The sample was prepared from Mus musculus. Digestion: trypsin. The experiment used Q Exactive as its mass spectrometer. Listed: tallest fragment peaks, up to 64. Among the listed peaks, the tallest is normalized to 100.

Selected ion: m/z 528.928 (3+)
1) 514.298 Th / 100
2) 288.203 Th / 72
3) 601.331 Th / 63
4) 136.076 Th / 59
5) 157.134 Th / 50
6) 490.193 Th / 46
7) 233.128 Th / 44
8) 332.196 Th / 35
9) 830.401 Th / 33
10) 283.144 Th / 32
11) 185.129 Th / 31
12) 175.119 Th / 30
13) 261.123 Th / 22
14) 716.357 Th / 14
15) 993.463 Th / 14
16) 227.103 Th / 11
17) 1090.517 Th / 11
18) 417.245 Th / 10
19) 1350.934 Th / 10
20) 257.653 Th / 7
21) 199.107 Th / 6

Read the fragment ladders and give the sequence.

With m/z 528.928 and charge 3+, the precursor has a neutral mass of 1583.762 Da.

y series, C-terminal residue first, counted from water plus a proton (19.018):
y1 175.119: +156.101 = R
y2 288.203: +113.084 = L/I
y3 417.245: +129.042 = E
y4 514.298: +97.053 = P
y5 601.331: +87.033 = S
y6 716.357: +115.026 = D
y7 830.401: +114.044 = N
y8 993.463: +163.062 = Y
y9 1090.517: +97.054 = P
Subtract the last y ion from the whole peptide (MH+): 494.25 = a stretch of undetermined residues

b series from the N-terminal end, starting value H+ (1.007):
b2 185.129: +184.122 = a gap that fits A + L/I (order open)
b3 332.196: +147.067 = F

Joining the ladders at b 332.196 and y 1090.517: 163.06 = Y

What the steps support is {184.122}FYPYNDSPELR; they leave the rest open. L = Leu or Ile.

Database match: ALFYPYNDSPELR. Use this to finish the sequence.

The gap of 184.122 is AL, calculated 184.121.
The peptide's calculated mass is 1583.762 Da.

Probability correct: 99%
Fragment annotation:
mz,ion
136.076,imm. Y
157.134,a2
175.119,y1
185.129,b2
199.107,PE-CO internal
227.103,PE internal
233.128,YP-CO internal
257.653,y4²⁺
261.123,YP internal
288.203,y2
332.196,b3
417.245,y3
490.193,PYND internal
514.298,y4
601.331,y5
716.357,y6
830.401,y7
993.463,y8
1090.517,y9